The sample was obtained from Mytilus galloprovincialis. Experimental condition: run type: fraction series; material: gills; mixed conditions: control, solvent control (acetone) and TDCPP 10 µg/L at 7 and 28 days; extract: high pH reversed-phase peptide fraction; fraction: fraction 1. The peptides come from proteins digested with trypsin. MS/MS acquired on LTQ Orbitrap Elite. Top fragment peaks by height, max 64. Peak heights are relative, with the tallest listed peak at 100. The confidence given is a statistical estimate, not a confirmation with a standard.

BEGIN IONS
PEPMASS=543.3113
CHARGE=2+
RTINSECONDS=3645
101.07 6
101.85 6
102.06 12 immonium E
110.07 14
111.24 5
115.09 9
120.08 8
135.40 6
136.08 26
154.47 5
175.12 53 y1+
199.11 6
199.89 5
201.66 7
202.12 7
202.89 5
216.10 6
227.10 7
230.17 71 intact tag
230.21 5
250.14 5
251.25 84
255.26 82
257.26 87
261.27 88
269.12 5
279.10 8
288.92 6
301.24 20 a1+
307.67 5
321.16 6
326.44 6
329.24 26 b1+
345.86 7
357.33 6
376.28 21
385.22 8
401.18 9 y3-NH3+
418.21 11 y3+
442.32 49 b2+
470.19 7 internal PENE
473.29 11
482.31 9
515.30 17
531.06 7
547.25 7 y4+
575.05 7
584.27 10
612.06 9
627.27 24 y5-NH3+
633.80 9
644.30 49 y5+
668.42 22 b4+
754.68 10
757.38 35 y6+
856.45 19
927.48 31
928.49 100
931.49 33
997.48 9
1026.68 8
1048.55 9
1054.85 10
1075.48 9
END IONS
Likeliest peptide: [TMT6plex]-VLPENER [98%]
PTMs: a TMT 6/10/11-plex tag on the N-terminus
Chemical formula: C44[13C]4H81N12[15N]O15
Explained intensity: 31%
Bonds covered: 5 of 6
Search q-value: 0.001
Source protein: Enkurin domain-containing protein (MGAL_10B020047, A0A8B6CEM6)
Protein's organism: Mytilus galloprovincialis
Precursor neutral mass: 1084.608 Da
Stretches of unproven order: N5-E6